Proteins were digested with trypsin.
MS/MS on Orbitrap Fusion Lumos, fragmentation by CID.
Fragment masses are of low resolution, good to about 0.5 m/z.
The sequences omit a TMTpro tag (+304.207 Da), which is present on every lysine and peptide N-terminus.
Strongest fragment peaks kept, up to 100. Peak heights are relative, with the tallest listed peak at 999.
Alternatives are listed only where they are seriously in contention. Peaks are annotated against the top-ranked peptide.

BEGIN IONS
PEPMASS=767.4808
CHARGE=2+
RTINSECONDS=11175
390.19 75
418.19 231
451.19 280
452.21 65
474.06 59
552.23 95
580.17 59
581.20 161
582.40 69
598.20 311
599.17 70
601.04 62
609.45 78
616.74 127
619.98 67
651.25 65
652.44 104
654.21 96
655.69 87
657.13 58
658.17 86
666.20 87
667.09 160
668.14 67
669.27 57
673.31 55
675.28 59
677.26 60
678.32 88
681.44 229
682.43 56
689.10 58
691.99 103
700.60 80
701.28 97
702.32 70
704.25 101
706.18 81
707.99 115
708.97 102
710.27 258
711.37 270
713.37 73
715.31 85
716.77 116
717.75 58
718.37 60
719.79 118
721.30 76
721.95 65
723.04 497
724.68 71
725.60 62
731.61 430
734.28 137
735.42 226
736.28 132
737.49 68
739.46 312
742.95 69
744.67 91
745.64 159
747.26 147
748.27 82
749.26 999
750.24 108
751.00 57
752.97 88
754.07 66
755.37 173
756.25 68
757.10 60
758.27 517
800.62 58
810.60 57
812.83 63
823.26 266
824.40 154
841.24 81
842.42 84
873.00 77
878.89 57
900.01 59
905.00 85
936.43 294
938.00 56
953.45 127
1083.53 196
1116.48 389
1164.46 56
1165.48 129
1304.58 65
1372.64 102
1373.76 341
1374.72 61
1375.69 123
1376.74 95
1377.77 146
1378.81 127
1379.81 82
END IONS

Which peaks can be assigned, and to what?
390.19: a1
418.19: b1
451.19: y1
452.21: y1 isotope
580.17: y2-H2O
581.20: b2
582.40: b2 isotope
598.20: y2
599.17: y2 isotope
710.27: b3
711.37: y3
758.27: prec-H2O++
823.26: b4
824.40: y4
936.43: b5
953.45: y5
1083.53: b6
1116.48: y6

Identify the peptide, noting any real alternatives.
- IYELLFK	98%

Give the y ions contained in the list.
y1, y2, y3, y4, y5 and y6.

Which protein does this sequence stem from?
Small ribosomal subunit protein eS10 (Rps10, P63325), residues 11 to 17 (shared; other genes: 1).

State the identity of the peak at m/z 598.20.
The ion observed at m/z 598.20 is y2. It represents the last 2 residues (FK), charge 1+.

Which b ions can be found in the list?
b1, b2, b3, b4, b5 and b6.